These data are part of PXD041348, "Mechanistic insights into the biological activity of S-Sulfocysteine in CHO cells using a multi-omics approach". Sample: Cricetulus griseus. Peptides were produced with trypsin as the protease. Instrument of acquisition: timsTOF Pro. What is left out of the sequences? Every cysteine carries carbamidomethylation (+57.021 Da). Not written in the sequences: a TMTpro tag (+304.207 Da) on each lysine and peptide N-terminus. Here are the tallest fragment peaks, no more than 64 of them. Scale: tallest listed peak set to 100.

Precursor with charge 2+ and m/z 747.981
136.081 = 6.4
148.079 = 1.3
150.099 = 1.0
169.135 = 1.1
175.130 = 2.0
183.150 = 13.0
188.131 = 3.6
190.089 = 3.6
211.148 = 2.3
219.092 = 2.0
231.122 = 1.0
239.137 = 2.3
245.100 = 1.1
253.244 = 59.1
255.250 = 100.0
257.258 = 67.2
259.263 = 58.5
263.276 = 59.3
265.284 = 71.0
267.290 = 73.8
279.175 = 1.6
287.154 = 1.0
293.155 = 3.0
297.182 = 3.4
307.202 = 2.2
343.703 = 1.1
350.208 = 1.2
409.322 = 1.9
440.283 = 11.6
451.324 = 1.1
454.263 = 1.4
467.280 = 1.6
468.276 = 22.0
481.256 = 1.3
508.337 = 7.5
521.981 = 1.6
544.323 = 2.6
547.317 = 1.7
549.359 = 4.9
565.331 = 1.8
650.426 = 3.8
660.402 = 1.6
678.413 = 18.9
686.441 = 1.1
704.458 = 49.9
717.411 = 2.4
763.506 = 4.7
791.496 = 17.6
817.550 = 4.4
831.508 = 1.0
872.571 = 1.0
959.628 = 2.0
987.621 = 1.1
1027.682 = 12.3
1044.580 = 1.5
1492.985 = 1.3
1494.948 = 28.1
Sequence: YPLIPVGK
Probability correct: 98%
Molecular formula: C60[13C]14H121N11[15N]4O16 | Termini: one end was not made by the enzyme
Interpreted peaks: 440.283 is a(1); 451.324 is y(1); 468.276 is b(1); 508.337 is y(2); 547.317 is b(2)-18; 565.331 is b(2); 650.426 is a(3); 660.402 is b(3)-18; 678.413 is b(3); 704.458 is y(4); 763.506 is a(4); 791.496 is b(4); 817.550 is y(5); 959.628 is a(6); 987.621 is b(6); 1027.682 is y(7); 1494.948 is precursor